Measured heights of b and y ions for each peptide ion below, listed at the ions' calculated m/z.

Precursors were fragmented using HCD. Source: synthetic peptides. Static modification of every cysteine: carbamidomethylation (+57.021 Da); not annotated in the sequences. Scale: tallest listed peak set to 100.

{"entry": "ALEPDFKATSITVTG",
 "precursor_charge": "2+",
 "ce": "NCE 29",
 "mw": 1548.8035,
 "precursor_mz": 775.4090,
 "ions": [[177.087, 64, "y(2)"], [185.128, 100, "b(2)"], [276.155, 11, "y(3)"], [314.171, 42, "b(3)"], [377.203, 5, "y(4)"], [411.224, 2, "b(4)"], [526.251, 2, "b(5)"], [587.311, 4, "b(11)++"], [618.827, 4, "y(12)++"], [637.835, 14, "b(12)++"], [673.319, 9, "b(6)"], [678.367, 6, "y(7)"], [687.369, 2, "b(13)++"], [737.893, 10, "b(14)++"], [749.404, 2, "y(8)"], [801.414, 3, "b(7)"], [872.451, 6, "b(8)"], [877.499, 2, "y(9)"], [973.499, 7, "b(9)"], [1173.615, 11, "b(11)"], [1236.647, 19, "y(12)"], [1274.663, 13, "b(12)"], [1373.731, 6, "b(13)"]]}

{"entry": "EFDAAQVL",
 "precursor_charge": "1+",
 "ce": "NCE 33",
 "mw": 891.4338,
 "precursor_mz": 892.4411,
 "ions": [[132.102, 38, "y(1)"], [231.170, 12, "y(2)"], [277.118, 19, "b(2)"], [359.229, 12, "y(3)"], [392.145, 83, "b(3)"], [463.182, 61, "b(4)"], [534.219, 100, "b(5)"], [662.278, 55, "b(6)"], [761.346, 22, "b(7)"]]}

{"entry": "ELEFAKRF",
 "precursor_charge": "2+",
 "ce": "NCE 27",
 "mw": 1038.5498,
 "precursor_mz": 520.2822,
 "ions": [[166.086, 100, "y(1)"], [243.134, 29, "b(2)"], [322.187, 13, "y(2)"], [334.698, 20, "y(5)++"], [372.177, 17, "b(3)"], [399.219, 35, "y(6)++"], [437.743, 72, "b(7)++"], [450.282, 26, "y(3)"], [455.761, 41, "y(7)++"], [521.319, 59, "y(4)"], [668.388, 97, "y(5)"], [797.430, 85, "y(6)"]]}

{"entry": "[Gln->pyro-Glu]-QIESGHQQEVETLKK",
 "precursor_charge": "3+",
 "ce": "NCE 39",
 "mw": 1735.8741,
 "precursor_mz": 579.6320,
 "ions": [[147.113, 49, "y(1)"], [225.123, 51, "b(2)"], [245.173, 3, "y(4)++"], [275.208, 100, "y(2)"], [309.695, 1, "y(5)++"], [354.166, 14, "b(3)"], [359.229, 3, "y(6)++"], [388.292, 24, "y(3)"], [441.198, 10, "b(4)"], [446.201, 2, "b(8)++"], [489.340, 42, "y(4)"], [510.723, 2, "b(9)++"], [618.382, 42, "y(5)"], [620.338, 13, "y(10)++"], [635.278, 11, "b(6)"], [648.849, 8, "y(11)++"], [692.365, 15, "y(12)++"], [717.451, 23, "y(6)"], [756.886, 4, "y(13)++"], [763.337, 15, "b(7)"], [846.493, 11, "y(7)"], [891.396, 15, "b(8)"], [974.552, 10, "y(8)"], [1020.438, 13, "b(9)"], [1102.610, 11, "y(9)"], [1119.506, 1, "b(10)"]]}

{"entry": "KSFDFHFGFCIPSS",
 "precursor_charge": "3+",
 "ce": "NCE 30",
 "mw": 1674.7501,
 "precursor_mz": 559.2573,
 "ions": [[106.050, 17, "y(1)"], [193.082, 9, "y(2)"], [216.134, 1, "b(2)"], [290.135, 74, "y(3)"], [381.682, 3, "b(6)++"], [403.219, 1, "y(4)"], [455.216, 2, "b(7)++"], [478.230, 6, "b(4)"], [483.727, 6, "b(8)++"], [557.261, 22, "b(9)++"], [625.298, 3, "b(5)"], [637.277, 100, "b(10)++"], [693.819, 45, "b(11)++"], [742.345, 3, "b(12)++"], [762.357, 7, "b(6)"], [785.861, 3, "b(13)++"], [909.425, 5, "b(7)"], [1113.515, 3, "b(9)"], [1273.546, 4, "b(10)"]]}

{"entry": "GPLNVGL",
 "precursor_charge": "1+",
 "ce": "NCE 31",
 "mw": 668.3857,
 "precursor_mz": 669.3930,
 "ions": [[155.081, 59, "b(2)"], [268.166, 47, "b(3)"], [382.208, 100, "b(4)"], [402.235, 16, "y(4)"], [481.277, 91, "b(5)"], [538.298, 13, "b(6)"]]}